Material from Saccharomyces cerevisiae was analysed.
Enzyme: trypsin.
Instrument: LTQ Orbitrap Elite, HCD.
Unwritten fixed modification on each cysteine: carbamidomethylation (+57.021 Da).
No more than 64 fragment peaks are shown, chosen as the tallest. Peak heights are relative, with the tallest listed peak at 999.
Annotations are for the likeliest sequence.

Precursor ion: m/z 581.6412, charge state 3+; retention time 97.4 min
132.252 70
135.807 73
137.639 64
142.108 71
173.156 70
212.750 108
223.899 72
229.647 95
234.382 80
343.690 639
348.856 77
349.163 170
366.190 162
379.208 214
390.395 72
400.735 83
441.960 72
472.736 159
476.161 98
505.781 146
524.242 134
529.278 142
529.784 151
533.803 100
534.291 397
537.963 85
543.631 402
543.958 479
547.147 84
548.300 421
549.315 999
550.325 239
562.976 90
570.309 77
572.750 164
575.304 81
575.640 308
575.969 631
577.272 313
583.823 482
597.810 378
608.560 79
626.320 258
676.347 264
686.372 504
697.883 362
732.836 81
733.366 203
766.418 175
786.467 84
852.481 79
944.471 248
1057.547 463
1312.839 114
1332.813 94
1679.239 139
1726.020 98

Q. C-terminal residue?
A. R, arginine.

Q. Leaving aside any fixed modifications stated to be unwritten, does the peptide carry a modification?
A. Yes. Modification(s): succinylation on K5.

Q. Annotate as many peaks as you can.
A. [(343.690, "y6++"), (349.163, "b4"), (379.208, "y3"), (472.736, "b9++"), (505.781, "y9++"), (529.278, "b10++"), (529.784, "b10++ 13C"), (534.291, "y10++"), (543.631, "y14+++"), (549.315, "y5"), (575.304, "y11-NH3++"), (575.640, "precursor-H2O+++"), (575.969, "precursor-NH3+++"), (577.272, "b5"), (583.823, "y11++"), (597.810, "b11++"), (626.320, "b12++"), (676.347, "b6"), (686.372, "y6"), (697.883, "y12++"), (733.366, "b7"), (766.418, "y13++"), (944.471, "b9"), (1057.547, "b10")]

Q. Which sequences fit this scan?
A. GGPHK(succ)VGPNLHGIFGR, 99%